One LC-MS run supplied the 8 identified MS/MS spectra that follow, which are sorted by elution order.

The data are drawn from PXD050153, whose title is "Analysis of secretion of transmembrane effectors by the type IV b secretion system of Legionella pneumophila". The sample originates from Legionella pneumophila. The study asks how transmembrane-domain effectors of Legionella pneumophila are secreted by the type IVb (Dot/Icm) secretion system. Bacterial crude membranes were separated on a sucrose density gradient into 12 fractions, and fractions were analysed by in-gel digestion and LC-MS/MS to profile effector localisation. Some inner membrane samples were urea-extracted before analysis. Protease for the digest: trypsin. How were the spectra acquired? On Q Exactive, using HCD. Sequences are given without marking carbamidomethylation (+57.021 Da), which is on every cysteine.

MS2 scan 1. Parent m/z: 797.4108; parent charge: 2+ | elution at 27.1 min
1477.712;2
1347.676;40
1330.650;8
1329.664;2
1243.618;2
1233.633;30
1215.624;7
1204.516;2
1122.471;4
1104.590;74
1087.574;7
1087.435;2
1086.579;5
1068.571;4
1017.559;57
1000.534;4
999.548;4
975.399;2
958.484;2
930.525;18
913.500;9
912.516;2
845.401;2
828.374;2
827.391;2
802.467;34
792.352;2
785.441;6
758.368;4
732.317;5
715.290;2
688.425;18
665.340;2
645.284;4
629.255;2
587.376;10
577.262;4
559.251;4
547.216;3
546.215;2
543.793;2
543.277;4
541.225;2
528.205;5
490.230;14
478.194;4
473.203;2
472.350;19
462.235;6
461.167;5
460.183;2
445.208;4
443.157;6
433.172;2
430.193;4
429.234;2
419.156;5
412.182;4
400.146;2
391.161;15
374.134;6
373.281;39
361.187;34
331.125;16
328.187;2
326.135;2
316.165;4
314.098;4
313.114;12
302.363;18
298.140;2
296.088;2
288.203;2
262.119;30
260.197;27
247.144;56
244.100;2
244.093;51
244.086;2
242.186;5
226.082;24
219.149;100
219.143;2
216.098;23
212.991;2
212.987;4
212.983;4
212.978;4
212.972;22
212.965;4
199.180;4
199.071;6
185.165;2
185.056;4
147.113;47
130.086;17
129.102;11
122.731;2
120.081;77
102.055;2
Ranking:
* VFNESSQNTDVLIK (near certain, 99%)
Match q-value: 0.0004 | Neutral mass: 1592.807 Da | Order not fixed by the main ion series: V1-F2
Marked peaks:
- 102.055: immonium E
- 120.081: immonium F
- 129.102: y1-H2O
- 130.086: y1-NH3
- 147.113: y1
- 216.098: SQ internal
- 219.149: a2
- 226.082: NE-H2O internal
- 242.186: y2-H2O
- 244.093: NE internal
- 247.144: b2
- 260.197: y2
- 262.119: FN internal
- 313.114: NES-H2O internal
- 328.187: DVL internal
- 331.125: NES internal
- 361.187: b3
- 373.281: y3
- 391.161: FNE internal
- 429.234: TDVL internal
- 430.193: NTDV internal
- 462.235: a4
- 472.350: y4
- 473.203: b4-NH3
- 478.194: FNES internal
- 490.230: b4
- 543.793: y10-H2O^2+
- 559.251: b5-H2O
- 577.262: b5
- 587.376: y5
- 665.340: y12-H2O^2+
- 688.425: y6
- 785.441: y7-NH3
- 792.352: b7
- 802.467: y7
- 912.516: y8-H2O
- 913.500: y8-NH3
- 930.525: y8
- 999.548: y9-H2O
- 1000.534: y9-NH3
- 1017.559: y9
- 1086.579: y10-H2O
- 1104.590: y10
- 1122.471: b10
- 1204.516: b11-NH3
- 1215.624: y11-H2O
- 1233.633: y11
- 1329.664: y12-H2O
- 1330.650: y12-NH3
- 1347.676: y12
- 1477.712: y13-NH3

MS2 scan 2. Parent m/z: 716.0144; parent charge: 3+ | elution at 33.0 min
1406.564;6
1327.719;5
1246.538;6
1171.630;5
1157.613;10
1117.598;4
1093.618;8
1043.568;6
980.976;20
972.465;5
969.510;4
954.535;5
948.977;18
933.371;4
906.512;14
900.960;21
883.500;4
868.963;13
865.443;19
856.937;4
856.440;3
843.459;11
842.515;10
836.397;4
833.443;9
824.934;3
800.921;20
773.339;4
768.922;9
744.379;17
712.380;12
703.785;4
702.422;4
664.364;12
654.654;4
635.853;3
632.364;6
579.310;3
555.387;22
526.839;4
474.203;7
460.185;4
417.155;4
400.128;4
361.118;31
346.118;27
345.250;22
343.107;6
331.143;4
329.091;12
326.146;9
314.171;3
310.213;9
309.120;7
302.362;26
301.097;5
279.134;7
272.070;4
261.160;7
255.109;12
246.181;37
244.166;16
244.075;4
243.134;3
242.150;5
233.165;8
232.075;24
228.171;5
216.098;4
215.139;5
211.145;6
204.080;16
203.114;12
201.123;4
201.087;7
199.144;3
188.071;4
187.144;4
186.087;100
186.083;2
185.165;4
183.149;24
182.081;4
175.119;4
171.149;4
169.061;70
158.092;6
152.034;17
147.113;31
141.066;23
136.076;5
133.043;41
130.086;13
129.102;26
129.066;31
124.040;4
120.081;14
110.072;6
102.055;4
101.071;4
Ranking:
* GQCAELCGINHGFM(ox)PIVVK (near certain, 99%)
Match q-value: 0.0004 | Neutral mass: 2145.021 Da | Order not fixed by the main ion series: G1-Q2, G12-F13, P15-I16
Marked peaks:
- 101.071: immonium Q
- 102.055: immonium E
- 110.072: immonium H
- 120.081: immonium F
- 129.102: y1-H2O
- 130.086: y1-NH3
- 133.043: immonium C(cam)
- 147.113: y1
- 158.092: a2
- 169.061: b2-NH3
- 171.149: VV-CO internal
- 183.149: PI-CO internal
- 186.087: b2
- 199.144: VV internal
- 201.087: AE internal
- 204.080: CA-CO internal
- 211.145: PI internal
- 215.139: EL-CO internal
- 228.171: y2-H2O
- 232.075: CA internal
- 243.134: EL internal
- 246.181: y2
- 310.213: PIV internal
- 314.171: AEL internal
- 329.091: b3-NH3
- 331.143: LCG internal
- 343.107: CAE-H2O internal
- 345.250: y3
- 346.118: b3
- 361.118: CAE internal
- 400.128: b4-NH3
- 417.155: b4
- 460.185: ELCG internal
- 474.203: CAEL internal
- 555.387: y5
- 579.310: y10^2+
- 632.364: y12-CH4SO^2+
- 635.853: y11^2+
- 664.364: y12^2+
- 702.422: y6
- 712.380: y13-CH4SO^2+
- 744.379: y13^2+
- 768.922: y14-CH4SO^2+
- 800.921: y14^2+
- 833.443: y15-CH4SO^2+
- 842.515: y8-CH4SO
- 856.440: y15-H2O^2+
- 856.937: y15-NH3^2+
- 865.443: y15^2+
- 868.963: y16-CH4SO^2+
- 900.960: y16^2+
- 906.512: y8
- 948.977: y17-CH4SO^2+
- 972.465: y17-NH3^2+
- 980.976: y17^2+
- 1043.568: y9
- 1093.618: y10-CH4SO
- 1157.613: y10
- 1327.719: y12

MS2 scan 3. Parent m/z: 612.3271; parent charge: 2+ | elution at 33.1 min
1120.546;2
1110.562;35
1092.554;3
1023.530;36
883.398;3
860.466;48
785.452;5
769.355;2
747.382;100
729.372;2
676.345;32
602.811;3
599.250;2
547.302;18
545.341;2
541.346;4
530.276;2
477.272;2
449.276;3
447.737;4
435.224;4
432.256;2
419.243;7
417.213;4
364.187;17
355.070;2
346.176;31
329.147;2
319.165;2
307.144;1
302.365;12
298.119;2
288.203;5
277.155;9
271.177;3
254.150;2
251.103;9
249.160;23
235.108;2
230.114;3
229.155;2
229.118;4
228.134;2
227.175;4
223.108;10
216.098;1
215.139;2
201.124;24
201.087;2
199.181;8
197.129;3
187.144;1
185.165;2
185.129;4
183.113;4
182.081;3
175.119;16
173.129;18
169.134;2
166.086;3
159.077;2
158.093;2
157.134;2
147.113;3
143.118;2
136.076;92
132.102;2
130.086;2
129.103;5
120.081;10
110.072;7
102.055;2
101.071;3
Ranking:
* ISYLAEQMIR (near certain, 99%)
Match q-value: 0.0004 | Neutral mass: 1222.640 Da | Order not fixed by the main ion series: none
Marked peaks:
- 101.071: immonium Q
- 102.055: immonium E
- 136.076: immonium Y
- 157.134: LA-CO internal
- 158.093: y1-NH3
- 173.129: a2
- 175.119: y1
- 183.113: b2-H2O
- 185.129: LA internal
- 201.087: AE internal
- 201.124: b2
- 223.108: SY-CO internal
- 249.160: YL-CO internal
- 251.103: SY internal
- 271.177: y2-NH3
- 277.155: YL internal
- 288.203: y2
- 329.147: AEQ internal
- 346.176: b3-H2O
- 364.187: b3
- 419.243: y3
- 435.224: SYLA internal
- 449.276: a4
- 477.272: b4
- 530.276: y4-NH3
- 547.302: y4
- 676.345: y5
- 729.372: y6-H2O
- 747.382: y6
- 860.466: y7
- 1023.530: y8
- 1092.554: y9-H2O
- 1110.562: y9

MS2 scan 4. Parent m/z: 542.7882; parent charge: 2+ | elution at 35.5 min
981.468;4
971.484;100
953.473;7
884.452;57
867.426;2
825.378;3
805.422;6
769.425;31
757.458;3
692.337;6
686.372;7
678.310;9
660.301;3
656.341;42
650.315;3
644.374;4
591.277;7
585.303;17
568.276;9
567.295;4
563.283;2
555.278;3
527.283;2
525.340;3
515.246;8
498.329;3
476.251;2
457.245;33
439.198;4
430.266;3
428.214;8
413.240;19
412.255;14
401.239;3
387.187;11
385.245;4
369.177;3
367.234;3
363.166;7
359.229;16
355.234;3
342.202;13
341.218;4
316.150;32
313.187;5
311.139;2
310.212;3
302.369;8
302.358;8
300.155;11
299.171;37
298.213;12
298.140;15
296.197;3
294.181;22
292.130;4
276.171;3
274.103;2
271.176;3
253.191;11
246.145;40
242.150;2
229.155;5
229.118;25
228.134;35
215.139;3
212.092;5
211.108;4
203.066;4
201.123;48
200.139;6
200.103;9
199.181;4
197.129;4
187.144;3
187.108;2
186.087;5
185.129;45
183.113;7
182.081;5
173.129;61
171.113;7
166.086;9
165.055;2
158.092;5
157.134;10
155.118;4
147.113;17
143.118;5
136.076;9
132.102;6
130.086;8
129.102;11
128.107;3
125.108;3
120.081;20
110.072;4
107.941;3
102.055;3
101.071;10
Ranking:
* ISDLAQYFK (near certain, 99%)
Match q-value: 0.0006 | Neutral mass: 1083.562 Da | Order not fixed by the main ion series: none
Marked peaks:
- 101.071: immonium Q
- 120.081: immonium F
- 129.102: y1-H2O
- 130.086: y1-NH3
- 136.076: immonium Y
- 147.113: y1
- 157.134: LA-CO internal
- 173.129: a2
- 183.113: b2-H2O
- 185.129: LA internal
- 200.103: AQ internal
- 201.123: b2
- 203.066: SD internal
- 229.118: DL internal
- 276.171: y2-H2O
- 292.130: QY internal
- 294.181: y2
- 298.140: b3-H2O
- 300.155: DLA internal
- 311.139: YF internal
- 313.187: LAQ internal
- 316.150: b3
- 363.166: AQY internal
- 387.187: SDLA internal
- 428.214: DLAQ internal
- 439.198: QYF internal
- 457.245: y3
- 476.251: LAQY internal
- 567.295: y4-H2O
- 568.276: y4-NH3
- 585.303: y4
- 656.341: y5
- 769.425: y6
- 867.426: y7-NH3
- 884.452: y7
- 953.473: y8-H2O
- 971.484: y8

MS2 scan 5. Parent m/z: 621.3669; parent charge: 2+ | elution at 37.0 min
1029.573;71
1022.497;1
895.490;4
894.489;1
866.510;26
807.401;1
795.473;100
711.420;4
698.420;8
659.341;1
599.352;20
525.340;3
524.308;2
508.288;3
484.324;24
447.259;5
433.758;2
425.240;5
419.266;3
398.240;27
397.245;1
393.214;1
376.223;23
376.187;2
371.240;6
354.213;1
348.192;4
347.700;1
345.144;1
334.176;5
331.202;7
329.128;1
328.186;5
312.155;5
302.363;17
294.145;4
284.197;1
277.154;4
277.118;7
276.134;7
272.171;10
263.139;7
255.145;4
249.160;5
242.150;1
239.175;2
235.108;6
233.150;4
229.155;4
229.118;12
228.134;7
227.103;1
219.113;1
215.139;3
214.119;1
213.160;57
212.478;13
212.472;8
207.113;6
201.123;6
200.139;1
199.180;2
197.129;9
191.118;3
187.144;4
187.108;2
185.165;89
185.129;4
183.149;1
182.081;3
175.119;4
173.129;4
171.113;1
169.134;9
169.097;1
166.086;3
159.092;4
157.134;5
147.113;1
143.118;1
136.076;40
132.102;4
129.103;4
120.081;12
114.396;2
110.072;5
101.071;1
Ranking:
* VIYAPVDIVPR (near certain, 99%)
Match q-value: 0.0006 | Neutral mass: 1240.719 Da | Order not fixed by the main ion series: V1-I2
Marked peaks:
- 136.076: immonium Y
- 169.097: AP internal
- 169.134: PV-CO internal
- 175.119: y1
- 185.165: a2
- 197.129: PV internal
- 201.123: DI-CO internal
- 207.113: YA-CO internal
- 213.160: b2
- 229.118: DI internal
- 235.108: YA internal
- 249.160: IY-CO internal
- 255.145: y2-NH3
- 272.171: y2
- 277.154: IY internal
- 312.155: PVD internal
- 328.186: VDI internal
- 348.192: IYA internal
- 354.213: y3-NH3
- 371.240: y3
- 376.223: b3
- 398.240: y7^2+
- 419.266: a4
- 425.240: PVDI internal
- 433.758: y8^2+
- 447.259: b4
- 484.324: y4
- 524.308: PVDIV internal
- 599.352: y5
- 698.420: y6
- 795.473: y7
- 866.510: y8
- 1029.573: y9

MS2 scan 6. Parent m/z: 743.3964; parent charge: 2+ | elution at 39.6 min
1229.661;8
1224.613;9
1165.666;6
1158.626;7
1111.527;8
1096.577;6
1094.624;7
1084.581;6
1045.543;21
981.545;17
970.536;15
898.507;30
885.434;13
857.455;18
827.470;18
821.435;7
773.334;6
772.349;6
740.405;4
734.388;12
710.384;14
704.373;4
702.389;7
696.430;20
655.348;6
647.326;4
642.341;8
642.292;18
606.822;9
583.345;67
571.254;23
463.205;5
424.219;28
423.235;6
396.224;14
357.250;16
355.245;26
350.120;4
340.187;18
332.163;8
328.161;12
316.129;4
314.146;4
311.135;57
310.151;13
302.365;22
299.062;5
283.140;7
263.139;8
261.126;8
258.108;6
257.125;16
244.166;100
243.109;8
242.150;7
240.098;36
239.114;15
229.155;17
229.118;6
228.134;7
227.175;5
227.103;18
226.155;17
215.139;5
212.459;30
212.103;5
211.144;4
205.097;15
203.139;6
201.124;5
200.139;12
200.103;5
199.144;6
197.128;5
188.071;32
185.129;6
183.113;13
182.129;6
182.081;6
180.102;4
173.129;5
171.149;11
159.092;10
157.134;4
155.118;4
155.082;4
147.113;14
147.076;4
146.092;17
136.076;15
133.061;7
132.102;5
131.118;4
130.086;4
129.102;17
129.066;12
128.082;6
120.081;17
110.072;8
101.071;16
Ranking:
* QQALM(ox)AMLPELPK (near certain, 99%)
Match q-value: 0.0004 | Neutral mass: 1484.778 Da | Order not fixed by the main ion series: P9-E10
Marked peaks:
- 101.071: a1
- 129.102: y1-H2O
- 130.086: y1-NH3
- 147.113: y1
- 157.134: AL-CO internal
- 185.129: AL internal
- 200.103: QA internal
- 211.144: LP internal
- 226.155: y2-H2O
- 227.103: PE internal
- 239.114: b2-H2O
- 240.098: b2-NH3
- 244.166: y2
- 257.125: b2
- 261.126: LM(ox) internal
- 310.151: b3-H2O
- 311.135: b3-NH3
- 328.161: b3
- 332.163: ALM(ox) internal
- 340.187: LPE internal
- 350.120: M(ox)AM internal
- 357.250: y3
- 423.235: b4-H2O
- 424.219: b4-NH3
- 463.205: LM(ox)AM internal
- 571.254: b5-NH3
- 583.345: y5
- 606.822: y11-NH3^2+
- 642.292: b6-NH3
- 696.430: y6
- 734.388: p-H2O^2+
- 772.349: b7-H2O
- 773.334: b7-NH3
- 827.470: y7
- 885.434: b8-H2O
- 898.507: y8
- 981.545: y9-CH4SO
- 1045.543: y9
- 1094.624: y10-CH4SO
- 1111.527: b10-H2O
- 1158.626: y10
- 1165.666: y11-CH4SO
- 1224.613: b11-H2O
- 1229.661: y11

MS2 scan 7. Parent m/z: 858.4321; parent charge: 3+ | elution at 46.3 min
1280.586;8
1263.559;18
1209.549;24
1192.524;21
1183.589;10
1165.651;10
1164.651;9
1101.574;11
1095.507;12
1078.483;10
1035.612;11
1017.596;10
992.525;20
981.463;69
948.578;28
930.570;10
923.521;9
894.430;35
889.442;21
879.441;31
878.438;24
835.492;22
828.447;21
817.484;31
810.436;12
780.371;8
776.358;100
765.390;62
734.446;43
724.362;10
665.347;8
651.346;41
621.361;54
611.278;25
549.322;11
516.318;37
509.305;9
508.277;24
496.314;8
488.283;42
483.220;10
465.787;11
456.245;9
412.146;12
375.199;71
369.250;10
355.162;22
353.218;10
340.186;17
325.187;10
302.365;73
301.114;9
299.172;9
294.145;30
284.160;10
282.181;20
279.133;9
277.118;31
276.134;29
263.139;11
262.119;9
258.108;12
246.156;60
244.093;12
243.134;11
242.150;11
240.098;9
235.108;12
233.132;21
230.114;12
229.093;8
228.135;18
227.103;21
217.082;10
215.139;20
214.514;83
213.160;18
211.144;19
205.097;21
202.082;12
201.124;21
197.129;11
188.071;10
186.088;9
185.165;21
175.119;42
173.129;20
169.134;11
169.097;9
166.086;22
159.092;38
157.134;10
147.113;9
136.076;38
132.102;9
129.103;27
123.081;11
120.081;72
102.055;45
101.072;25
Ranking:
* LPEPAIITLSEEANNSENYIEAR (near certain, 99%)
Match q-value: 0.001 | Neutral mass: 2572.274 Da | Order not fixed by the main ion series: L1-P2, P4-A5
Marked peaks:
- 102.055: immonium E
- 136.076: immonium Y
- 175.119: y1
- 211.144: b2
- 246.156: y2
- 282.181: PAI internal
- 340.186: b3
- 375.199: y3
- 488.283: y4
- 496.314: PAIIT internal
- 508.277: b5
- 621.361: b6
- 651.346: y5
- 734.446: b7
- 765.390: y6
- 817.484: b8-H2O
- 835.492: b8
- 894.430: y7
- 930.570: b9-H2O
- 948.578: b9
- 981.463: y8
- 1017.596: b10-H2O
- 1035.612: b10
- 1078.483: y9-NH3
- 1095.507: y9
- 1164.651: b11
- 1165.651: b11 iso1
- 1192.524: y10-NH3
- 1209.549: y10
- 1263.559: y11-NH3
- 1280.586: y11

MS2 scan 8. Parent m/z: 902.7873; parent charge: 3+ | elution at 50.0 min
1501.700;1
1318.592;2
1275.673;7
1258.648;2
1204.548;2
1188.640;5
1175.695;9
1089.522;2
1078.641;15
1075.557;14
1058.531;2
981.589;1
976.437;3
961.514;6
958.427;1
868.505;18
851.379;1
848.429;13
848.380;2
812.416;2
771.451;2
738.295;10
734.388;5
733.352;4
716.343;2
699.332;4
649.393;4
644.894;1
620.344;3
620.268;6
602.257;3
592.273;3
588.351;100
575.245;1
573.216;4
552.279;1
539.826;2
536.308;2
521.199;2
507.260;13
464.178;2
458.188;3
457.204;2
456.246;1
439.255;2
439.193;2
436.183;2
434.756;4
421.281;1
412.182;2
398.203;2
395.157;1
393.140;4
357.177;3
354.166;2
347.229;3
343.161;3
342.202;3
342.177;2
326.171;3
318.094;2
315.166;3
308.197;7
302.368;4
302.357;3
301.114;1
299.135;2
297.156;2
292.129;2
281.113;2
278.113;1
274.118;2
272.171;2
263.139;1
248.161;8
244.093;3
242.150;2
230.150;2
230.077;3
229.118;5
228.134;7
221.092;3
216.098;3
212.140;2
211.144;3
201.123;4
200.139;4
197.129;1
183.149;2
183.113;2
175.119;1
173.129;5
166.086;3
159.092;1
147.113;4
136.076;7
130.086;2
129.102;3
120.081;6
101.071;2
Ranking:
* YGGDAGVLDQIDNLSINLNNICVTK (near certain, 99%)
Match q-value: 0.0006 | Neutral mass: 2705.340 Da | Order not fixed by the main ion series: Y1-G2
Marked peaks:
- 101.071: immonium Q
- 129.102: y1-H2O
- 130.086: y1-NH3
- 136.076: immonium Y
- 147.113: y1
- 221.092: b2
- 228.134: AGV internal
- 230.077: GGD internal
- 230.150: y2-H2O
- 244.093: GDA internal
- 248.161: y2
- 278.113: b3
- 297.156: NLS-H2O internal
- 301.114: GGDA internal
- 315.166: NLS internal
- 342.177: NLN internal
- 343.161: IDN internal
- 347.229: y3
- 357.177: LDQ internal
- 393.140: b4
- 436.183: a5
- 456.246: VLDQ internal
- 464.178: b5
- 507.260: y4
- 521.199: b6
- 592.273: a7
- 602.257: b7-H2O
- 620.268: b7
- 620.344: y5
- 733.352: b8
- 734.388: y6
- 848.380: b9
- 848.429: y7
- 958.427: b10-H2O
- 961.514: y8
- 976.437: b10
- 1058.531: y9-NH3
- 1075.557: y9
- 1089.522: b11
- 1188.640: y10
- 1204.548: b12
- 1258.648: y11-NH3
- 1275.673: y11
- 1318.592: b13